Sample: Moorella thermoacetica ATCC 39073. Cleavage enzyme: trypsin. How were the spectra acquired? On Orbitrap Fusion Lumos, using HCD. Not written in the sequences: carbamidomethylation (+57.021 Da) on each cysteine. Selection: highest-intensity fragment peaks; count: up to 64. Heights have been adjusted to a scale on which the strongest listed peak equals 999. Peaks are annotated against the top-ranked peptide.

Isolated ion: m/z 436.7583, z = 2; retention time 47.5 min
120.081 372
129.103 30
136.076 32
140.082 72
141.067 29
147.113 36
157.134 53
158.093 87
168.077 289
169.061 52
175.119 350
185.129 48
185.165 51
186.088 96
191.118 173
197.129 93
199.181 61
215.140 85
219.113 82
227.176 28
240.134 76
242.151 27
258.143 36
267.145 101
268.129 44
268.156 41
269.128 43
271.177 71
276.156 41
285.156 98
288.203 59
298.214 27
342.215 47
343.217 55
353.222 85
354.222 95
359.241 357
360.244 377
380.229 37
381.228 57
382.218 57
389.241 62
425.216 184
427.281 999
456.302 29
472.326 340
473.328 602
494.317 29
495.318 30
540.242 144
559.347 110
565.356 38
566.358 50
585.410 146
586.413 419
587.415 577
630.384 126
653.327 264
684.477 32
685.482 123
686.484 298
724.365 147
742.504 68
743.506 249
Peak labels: y(1) +K 147.113; y(2) +E 276.156; y(3) +L 389.241; y(5) +GL 559.347; y(6) +A 630.384; y(1)-H2O 129.103; y(2)-H2O 258.143; a(2) 215.140
Candidates:
1) ELAGLLEK	strong, 90%
Chemical formula: C39H69N9O13
Calculated mass: 871.5015 Da
Backbone bonds with an ion: 5 of 7
Order taken from the database: E1-L2, G4-L5
Likely also present: QGVIIALR [z=2] - y(1) 175.119; b(2) 186.088; b(3) 285.156; y(2) 288.203; y(3) 359.241; y(4) 472.326; y(5) 585.410; y(6) 684.477